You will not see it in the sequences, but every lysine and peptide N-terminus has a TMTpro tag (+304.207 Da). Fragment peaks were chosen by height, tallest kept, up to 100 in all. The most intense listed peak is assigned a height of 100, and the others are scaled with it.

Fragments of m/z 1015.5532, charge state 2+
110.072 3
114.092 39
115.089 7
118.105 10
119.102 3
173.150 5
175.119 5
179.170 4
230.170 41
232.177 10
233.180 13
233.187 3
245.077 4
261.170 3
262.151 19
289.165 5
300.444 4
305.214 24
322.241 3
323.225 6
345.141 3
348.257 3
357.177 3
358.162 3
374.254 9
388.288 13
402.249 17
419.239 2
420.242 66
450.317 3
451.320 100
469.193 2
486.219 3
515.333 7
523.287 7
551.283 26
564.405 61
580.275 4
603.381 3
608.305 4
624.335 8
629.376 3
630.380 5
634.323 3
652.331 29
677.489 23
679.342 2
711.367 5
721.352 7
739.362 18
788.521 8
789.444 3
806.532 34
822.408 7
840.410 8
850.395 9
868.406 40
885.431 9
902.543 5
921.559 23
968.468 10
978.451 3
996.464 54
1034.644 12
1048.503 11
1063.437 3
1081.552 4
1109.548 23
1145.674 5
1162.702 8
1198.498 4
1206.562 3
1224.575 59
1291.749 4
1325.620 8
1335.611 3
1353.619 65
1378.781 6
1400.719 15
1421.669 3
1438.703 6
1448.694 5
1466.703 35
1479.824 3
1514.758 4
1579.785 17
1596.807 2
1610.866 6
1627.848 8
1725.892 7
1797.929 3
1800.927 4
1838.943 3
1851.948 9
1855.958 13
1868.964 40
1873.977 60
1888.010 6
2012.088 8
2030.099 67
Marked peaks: y1 at 451.320, y2 at 564.405, y3 at 677.489, y4 at 806.532, y5 at 921.559, y6 at 1034.644, y7 at 1162.702, y8 at 1291.749, y9 at 1378.781, y10 at 1479.824, y11 at 1610.866, b1 at 420.242, b2 at 551.283, b3 at 652.331, b4 at 739.362, b5 at 868.406, b6 at 996.464, b7 at 1109.548, b8 at 1224.575, b9 at 1353.619, b10 at 1466.703, b11 at 1579.785, y4-H2O at 788.521, y7-NH3 at 1145.674, b3-H2O at 634.323, b4-H2O at 721.352, b5-H2O at 850.395, b6-H2O at 978.451, b8-H2O at 1206.562, b9-H2O at 1335.611, b10-H2O at 1448.694, a2 at 523.287, a3 at 624.335, a4 at 711.367, a5 at 840.410, a6 at 968.468, a7 at 1081.552, a9 at 1325.620, a10 at 1438.703, precursor at 2030.099, int DE at 245.077, int SEQ at 345.141, int QLD at 357.177, int LDE at 358.162, int EQLD at 486.219, cleaved tag at 305.214
Rank 1: DMTSEQLDEILK (confidence 99%)
Formula: C75[13C]14H150N16[15N]4O30S | Calculated mass: 2029.0899 Da | Matched intensity: 65% | Bonds covered: 11 of 11 | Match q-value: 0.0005 | Source protein: Sodium/potassium-transporting ATPase subunit alpha-2 (ATP1A2, P50993) | Position in protein: 669-680 | Organism: Homo sapiens | Precursor neutral mass: 2029.092 Da | Residues whose order the peaks leave open: none

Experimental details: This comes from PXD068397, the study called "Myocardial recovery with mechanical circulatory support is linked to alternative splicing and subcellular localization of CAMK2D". The sample material stems from Homo sapiens. Proteolysis: trypsin. The instrument in this experiment was Q Exactive HF-X. Fragment peaks have been charge-reduced to 1+ wherever their charge could be determined.